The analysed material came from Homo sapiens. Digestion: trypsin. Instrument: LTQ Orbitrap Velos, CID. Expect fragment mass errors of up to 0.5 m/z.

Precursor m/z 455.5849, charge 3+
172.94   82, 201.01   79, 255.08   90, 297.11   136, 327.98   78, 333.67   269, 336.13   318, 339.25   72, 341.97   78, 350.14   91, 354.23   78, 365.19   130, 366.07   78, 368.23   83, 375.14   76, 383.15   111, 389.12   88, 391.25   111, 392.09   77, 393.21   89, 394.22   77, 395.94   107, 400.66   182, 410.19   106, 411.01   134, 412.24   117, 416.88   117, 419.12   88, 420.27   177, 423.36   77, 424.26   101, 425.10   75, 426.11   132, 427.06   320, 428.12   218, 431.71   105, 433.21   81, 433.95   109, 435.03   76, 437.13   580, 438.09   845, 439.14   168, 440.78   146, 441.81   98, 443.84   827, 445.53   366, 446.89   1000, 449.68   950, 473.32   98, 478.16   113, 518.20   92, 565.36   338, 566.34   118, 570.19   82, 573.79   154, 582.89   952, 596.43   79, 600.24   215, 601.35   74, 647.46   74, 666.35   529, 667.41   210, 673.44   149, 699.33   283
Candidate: AEEKAAVTSLFAK
Assignment confidence: very strong
Formula: C61H101N15O20; Theoretical neutral mass: 1363.7347 Da; Error: -1.4 ppm; Intensity explained: 35%; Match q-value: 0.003; Protein: Hemoglobin fetal subunit beta (P02081); Position in protein: 4-16; Species: Bos taurus; Observed mass: 1363.733 Da; Order not fixed by the main ion series: K4-A6, F11-K13
What each peak is: y3 = 365.19, y4 = 478.16, y5 = 565.36, y6 = 666.35, y6++ = 333.67, y10++ = 518.20, y11++ = 582.89, y12++ = 647.46, b6 = 600.24, b7 = 699.33, b7++ = 350.14, b8++ = 400.66, parent-H2O+++ = 449.68, y5 isotope = 566.34, b6 isotope = 601.35, y6 isotope = 667.41